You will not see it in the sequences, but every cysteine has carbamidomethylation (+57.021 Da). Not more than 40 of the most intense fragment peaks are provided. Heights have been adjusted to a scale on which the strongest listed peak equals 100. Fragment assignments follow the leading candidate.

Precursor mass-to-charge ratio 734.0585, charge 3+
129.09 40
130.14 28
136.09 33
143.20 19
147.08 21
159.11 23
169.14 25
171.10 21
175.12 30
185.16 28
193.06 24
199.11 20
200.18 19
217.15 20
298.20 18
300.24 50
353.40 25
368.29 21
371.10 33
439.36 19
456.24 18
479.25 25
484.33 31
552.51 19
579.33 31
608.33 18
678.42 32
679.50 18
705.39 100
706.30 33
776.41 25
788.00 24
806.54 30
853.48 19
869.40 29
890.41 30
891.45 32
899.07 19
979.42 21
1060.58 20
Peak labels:
705.39: y7
300.24: b3
129.09: y1-H2O
706.30: y7+i
579.33: b6-H2O
484.33: b5
890.41: y9
479.25: y5
353.40: y7²⁺
776.41: y8
788.00: b18-H2O²⁺
171.10: b2
147.08: y1
1060.58: y11
143.20: a2
608.33: y6
Likeliest peptide: LGELAIGGTAVGTGLNAPEGFGAK
Estimated confidence: 90%
Molecular formula: C97H158N26O32
Monoisotopic mass: 2199.1535 Da
Precursor error: +0.1 ppm
Explained intensity: 47%
From protein: Fumarate hydratase class II (fumC, A0R2U8)
Protein's organism: Mycolicibacterium smegmatis

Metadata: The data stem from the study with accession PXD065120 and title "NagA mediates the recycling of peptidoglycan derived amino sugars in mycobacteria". The sample was sourced from Mycolicibacterium smegmatis. Sample conditions: material: whole cells; medium: Middlebrook 7H9; time: mid-exponential phase (OD600 0.8); genotype: nagA deletion mutant. The peptides result from digestion with trypsin. Instrument = Orbitrap Fusion. Fragment m/z values are accurate only to about 0.5.